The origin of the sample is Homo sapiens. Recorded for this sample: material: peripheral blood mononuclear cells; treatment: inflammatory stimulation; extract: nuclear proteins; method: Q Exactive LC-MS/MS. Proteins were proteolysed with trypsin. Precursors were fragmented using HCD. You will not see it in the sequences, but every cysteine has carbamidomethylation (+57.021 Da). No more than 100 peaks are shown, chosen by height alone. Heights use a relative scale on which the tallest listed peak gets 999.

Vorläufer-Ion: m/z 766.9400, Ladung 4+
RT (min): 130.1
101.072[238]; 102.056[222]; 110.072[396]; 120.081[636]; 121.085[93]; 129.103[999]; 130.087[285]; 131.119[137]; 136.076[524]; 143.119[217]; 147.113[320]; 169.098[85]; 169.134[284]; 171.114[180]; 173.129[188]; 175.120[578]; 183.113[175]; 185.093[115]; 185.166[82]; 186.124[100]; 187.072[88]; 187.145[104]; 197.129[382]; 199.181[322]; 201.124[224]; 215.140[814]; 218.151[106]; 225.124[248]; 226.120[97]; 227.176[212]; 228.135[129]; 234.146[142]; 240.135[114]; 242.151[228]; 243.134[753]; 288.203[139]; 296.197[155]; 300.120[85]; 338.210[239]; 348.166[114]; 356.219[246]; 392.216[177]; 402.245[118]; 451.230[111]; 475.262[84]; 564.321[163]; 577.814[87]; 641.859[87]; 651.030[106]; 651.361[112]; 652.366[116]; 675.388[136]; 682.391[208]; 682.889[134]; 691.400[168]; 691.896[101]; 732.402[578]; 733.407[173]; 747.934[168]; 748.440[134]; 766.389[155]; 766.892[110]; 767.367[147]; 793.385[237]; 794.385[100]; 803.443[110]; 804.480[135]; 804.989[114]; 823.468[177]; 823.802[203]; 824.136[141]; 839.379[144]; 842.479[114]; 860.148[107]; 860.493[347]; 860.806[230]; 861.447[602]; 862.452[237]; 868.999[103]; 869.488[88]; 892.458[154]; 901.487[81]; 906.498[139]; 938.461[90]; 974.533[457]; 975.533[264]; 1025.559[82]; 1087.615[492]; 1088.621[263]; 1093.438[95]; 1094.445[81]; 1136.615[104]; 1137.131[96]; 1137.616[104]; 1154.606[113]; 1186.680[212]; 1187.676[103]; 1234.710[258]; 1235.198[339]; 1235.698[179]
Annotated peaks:
175.120  y1+ +R
475.262  y4+ +NSV
675.388  y6+ +SI
732.402  y7+ +G
861.447  y8+ +E
974.533  y9+ +I
1087.615  y10+ +L
1186.680  y11+ +V
1234.710  y22++
823.468  y22+++
243.134  b2+ +EL
356.219  b3+ +L
842.479  y15-NH3++
225.124  b2-H2O+
338.210  b3-H2O+
102.056  a1+
215.140  a2+
101.072  immonium Q
733.407  y7+ isotope
823.802  y22+++ isotope
824.136  y22+++ 2nd isotope
862.452  y8+ isotope
975.533  y9+ isotope
1088.621  y10+ isotope
1187.676  y11+ isotope
First choice: ELLLQPVTISRNEKEKVLIEGSINSVR
Match probability: 90%
Mods: none
Calculated mass: 3063.7292 Da
Precursor mass error: +0.6 ppm
Share of listed intensity explained: 37%
From protein: Actin-related protein 2/3 complex subunit 4 (ARPC4, P59998)
Organism: Homo sapiens
Order not shown by the fragments: E1-L2, L4-Q5, P6-K16, S22-I23, N24-V26